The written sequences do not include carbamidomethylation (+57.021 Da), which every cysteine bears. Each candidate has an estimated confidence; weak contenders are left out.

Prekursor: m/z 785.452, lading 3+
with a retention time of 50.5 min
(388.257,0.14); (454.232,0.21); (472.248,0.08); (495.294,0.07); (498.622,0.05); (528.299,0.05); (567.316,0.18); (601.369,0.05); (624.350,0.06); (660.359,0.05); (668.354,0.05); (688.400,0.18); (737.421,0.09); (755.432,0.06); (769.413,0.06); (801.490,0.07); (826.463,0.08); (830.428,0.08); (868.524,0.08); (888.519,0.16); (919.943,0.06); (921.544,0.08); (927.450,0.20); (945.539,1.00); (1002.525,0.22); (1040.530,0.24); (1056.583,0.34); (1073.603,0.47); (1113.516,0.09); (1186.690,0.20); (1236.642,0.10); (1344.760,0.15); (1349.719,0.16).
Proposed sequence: AAELSILGLAAGTLQGSLSNVLAGK
How sure: 99%
Not ruled out: n/a
Modifications: none
Chemical formula: C103H180N28O34
Backbone bonds with an ion: 12 of 24
Order taken from the database: A1-S5, I6-G8, G12-T13, N20-V21, L22-K25
Marked peaks: y10 945.539 | y11 1073.603 | y11-NH3 1056.583 | b5-H2O 454.232 | y12 1186.690 | y7 688.400 | b6-H2O 567.316 | y9 888.519 | y14 1344.760 | y4 388.257 | b8-H2O 737.421 | b9 868.524 | b10-H2O 921.544 | b5 472.248 | y8 801.490 | b8 755.432 | y6 601.369 | y11-H2O(2+) 528.299

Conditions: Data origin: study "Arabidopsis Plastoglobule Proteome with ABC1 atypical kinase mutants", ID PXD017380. Organism: Arabidopsis thaliana. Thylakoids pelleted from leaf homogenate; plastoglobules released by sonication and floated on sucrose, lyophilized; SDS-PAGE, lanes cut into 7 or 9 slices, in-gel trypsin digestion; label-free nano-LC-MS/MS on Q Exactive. For digestion, trypsin was used. Mass spectrometer used: Q Exactive.